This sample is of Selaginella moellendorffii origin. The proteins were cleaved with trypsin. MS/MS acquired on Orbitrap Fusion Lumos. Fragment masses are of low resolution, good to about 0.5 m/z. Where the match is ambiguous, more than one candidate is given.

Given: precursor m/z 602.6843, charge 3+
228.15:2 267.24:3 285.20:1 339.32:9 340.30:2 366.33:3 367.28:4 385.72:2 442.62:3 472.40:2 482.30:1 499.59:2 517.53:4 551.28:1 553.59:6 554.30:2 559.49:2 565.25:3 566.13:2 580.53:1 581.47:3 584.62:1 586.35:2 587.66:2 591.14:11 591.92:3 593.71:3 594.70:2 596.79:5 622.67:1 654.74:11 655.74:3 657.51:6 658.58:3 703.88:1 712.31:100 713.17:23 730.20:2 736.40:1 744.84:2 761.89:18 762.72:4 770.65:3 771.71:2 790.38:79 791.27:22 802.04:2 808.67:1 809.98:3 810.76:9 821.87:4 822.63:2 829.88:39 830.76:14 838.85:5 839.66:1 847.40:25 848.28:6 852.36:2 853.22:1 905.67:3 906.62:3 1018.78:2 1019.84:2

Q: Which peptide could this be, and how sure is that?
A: INGVDVPLDIIGKPLDK
P(correct): 0.99

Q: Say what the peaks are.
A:
472.40  y4+
657.51  y6+
770.65  y7+
654.74  y12++
712.31  y13++
761.89  y14++
790.38  y15++
847.40  y16++
228.15  b2+
267.24  b3-H2O+
367.28  b4-NH3+
658.58  y6+ 13C

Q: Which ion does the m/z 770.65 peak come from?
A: Peak at m/z 770.65, assigned y7+: the last 7 residues (IGKPLDK), charge 1+.

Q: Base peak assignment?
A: m/z 712.31 represents y13++, namely the last 13 residues (DVPLDIIGKPLDK), charge 2+.

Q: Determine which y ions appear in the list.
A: y4, y6, y7, y12, y13, y14, y15 and y16.

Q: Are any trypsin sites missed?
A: Zero missed sites.